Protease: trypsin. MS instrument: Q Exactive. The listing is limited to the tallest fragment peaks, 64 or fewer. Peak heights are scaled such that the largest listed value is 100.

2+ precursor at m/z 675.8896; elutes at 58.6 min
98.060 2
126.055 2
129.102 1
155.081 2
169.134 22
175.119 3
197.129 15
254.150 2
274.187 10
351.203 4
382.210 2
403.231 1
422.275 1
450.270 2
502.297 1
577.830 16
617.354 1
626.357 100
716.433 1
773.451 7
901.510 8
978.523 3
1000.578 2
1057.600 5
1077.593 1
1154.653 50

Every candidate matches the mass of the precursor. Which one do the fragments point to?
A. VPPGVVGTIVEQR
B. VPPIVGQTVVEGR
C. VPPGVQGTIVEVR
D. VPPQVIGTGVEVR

C
How many b and y ions match? 10 for A, 6 for B, 16 for C and 10 for D.

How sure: 0.99
What each peak is: int. PG 155.081, a2 169.134, y1 175.119, b2 197.129, int. PGV 254.150, y2 274.187, b4 351.203, int. PGVQ 382.210, y3 403.231, a5 422.275, b5 450.270, y4 502.297, y11(2+) 577.830, y12-18(2+) 617.354, y12(2+) 626.357, y6 716.433, y7 773.451, y8 901.510, y9 1000.578, y10 1057.600, b11 1077.593, y11 1154.653